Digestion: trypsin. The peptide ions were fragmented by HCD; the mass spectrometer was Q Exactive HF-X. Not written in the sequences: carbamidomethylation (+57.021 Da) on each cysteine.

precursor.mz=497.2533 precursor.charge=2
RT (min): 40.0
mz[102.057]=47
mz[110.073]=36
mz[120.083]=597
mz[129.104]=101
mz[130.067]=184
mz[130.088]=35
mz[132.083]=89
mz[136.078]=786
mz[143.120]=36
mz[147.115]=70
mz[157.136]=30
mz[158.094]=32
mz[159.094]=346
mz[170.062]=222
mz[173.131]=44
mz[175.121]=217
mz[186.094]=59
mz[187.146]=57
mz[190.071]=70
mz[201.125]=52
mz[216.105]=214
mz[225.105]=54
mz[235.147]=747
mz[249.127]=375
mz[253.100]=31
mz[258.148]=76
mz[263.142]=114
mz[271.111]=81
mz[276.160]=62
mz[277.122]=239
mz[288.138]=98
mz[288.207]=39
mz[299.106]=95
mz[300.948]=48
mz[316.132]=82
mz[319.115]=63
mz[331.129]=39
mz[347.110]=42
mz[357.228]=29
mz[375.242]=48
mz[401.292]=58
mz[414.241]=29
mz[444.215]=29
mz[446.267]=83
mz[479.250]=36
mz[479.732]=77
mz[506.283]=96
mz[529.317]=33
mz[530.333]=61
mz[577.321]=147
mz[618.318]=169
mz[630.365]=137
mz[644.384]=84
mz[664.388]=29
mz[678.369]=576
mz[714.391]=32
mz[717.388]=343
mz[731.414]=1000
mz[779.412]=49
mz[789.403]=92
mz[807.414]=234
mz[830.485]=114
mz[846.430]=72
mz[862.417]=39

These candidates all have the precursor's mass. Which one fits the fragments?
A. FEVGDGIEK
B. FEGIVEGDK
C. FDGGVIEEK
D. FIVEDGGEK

A; FEVGDGIEK.

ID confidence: 0.99
Fragment annotation: y1 = 147.115, y2 = 276.160, y4 = 446.267, y6 = 618.318, y7 = 717.388, y8 = 846.430, b2 = 277.122, y1-H2O = 129.104, y1-NH3 = 130.088, y2-H2O = 258.148, a2 = 249.127, imm(E) = 102.057, imm(F) = 120.083